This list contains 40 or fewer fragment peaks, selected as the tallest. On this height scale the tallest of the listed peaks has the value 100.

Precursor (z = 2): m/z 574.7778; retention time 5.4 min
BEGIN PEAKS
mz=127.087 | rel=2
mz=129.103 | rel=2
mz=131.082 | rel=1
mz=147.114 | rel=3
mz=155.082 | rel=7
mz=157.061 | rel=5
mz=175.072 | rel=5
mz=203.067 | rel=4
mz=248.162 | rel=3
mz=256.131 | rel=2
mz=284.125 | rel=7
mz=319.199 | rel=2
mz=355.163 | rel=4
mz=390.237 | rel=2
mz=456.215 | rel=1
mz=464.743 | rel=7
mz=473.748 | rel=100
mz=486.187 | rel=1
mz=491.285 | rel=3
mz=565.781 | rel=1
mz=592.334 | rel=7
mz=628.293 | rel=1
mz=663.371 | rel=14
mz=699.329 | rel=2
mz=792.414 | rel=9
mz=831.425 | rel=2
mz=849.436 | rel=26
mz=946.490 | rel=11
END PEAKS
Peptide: SDPGEATTAATK
Conf.: 0.99
Not ruled out: none in contention
Modifications: none | Theoretical neutral mass: 1147.5357 Da | Error: +4.7 ppm | Matched intensity: 95% | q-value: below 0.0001 | Organism: Acididesulfobacillus acetoxydans | Observed mass: 1147.541 Da | Stretches of unproven order: S1-D2
Interpreted peaks: [(473.748, "y10++"), (849.436, "y9"), (663.371, "y7"), (946.490, "y10"), (792.414, "y8"), (592.334, "y6"), (284.125, "int PGE"), (464.743, "y10-H2O++"), (155.082, "int PG"), (175.072, "a2"), (203.067, "b2"), (355.163, "int PGEA"), (147.114, "y1"), (491.285, "y5"), (248.162, "y2"), (319.199, "y3"), (390.237, "y4"), (831.425, "y9-H2O"), (129.103, "y1-H2O"), (127.087, "int PG-CO"), (486.187, "b5")]

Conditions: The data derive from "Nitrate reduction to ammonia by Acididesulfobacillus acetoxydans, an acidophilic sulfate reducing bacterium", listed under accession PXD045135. Taxon: Acididesulfobacillus acetoxydans. Sample details: strain: DSM 29876; material: cells; medium: anoxic basal medium with glycerol and yeast extract; time: mid-exponential phase; treatment: nitrate as electron acceptor (20 mM nitrate). Enzyme: trypsin. Instrument = Orbitrap Exploris 480; fragmentation = HCD.